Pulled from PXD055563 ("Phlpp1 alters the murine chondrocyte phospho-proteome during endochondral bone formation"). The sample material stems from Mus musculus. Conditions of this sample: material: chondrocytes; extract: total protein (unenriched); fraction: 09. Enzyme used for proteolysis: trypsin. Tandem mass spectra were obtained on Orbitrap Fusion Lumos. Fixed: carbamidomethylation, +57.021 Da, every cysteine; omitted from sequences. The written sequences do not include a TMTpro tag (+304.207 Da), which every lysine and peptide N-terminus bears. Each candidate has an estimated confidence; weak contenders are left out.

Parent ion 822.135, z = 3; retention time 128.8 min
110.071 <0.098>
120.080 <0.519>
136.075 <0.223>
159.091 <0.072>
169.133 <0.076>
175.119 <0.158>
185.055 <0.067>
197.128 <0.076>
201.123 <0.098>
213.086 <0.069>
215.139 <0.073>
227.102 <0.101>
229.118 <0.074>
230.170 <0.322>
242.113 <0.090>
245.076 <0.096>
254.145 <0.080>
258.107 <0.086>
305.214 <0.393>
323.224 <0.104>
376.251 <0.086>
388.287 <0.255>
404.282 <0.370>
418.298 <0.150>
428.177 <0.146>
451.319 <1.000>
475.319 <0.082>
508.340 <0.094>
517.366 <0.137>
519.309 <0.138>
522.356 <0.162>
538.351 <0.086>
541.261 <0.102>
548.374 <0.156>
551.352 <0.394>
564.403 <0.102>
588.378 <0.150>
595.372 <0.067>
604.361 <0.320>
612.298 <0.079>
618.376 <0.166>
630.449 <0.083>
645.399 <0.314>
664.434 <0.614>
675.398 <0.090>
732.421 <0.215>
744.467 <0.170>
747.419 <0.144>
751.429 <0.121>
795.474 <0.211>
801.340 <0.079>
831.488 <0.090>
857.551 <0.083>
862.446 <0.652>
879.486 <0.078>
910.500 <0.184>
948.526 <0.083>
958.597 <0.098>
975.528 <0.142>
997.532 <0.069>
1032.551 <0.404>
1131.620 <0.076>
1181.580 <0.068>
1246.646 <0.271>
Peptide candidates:
1. VDVEDLGVDFLTIVGHK 0.99
Modifications: only the fixed ones; Theoretical neutral mass: 2463.3870 Da; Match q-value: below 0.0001; Species: Mus musculus
Annotated peaks: 110.071 [imm H]; 120.080 [imm F]; 197.128 [internal LT-H2O]; 201.123 [internal VE-CO]; 215.139 [internal LT]; 229.118 [internal VE]; 245.076 [internal ED]; 305.214 [intact tag]; 404.282 [b(1)]; 451.319 [y(1)]; 519.309 [b(2)]; 588.378 [y(2)]; 618.376 [b(3)]; 645.399 [y(3)]; 744.467 [y(4)]; 747.419 [b(4)]; 857.551 [y(5)]; 862.446 [b(5)]; 958.597 [y(6)]; 975.528 [b(6)]; 1032.551 [b(7)]; 1131.620 [b(8)]; 1246.646 [b(9)]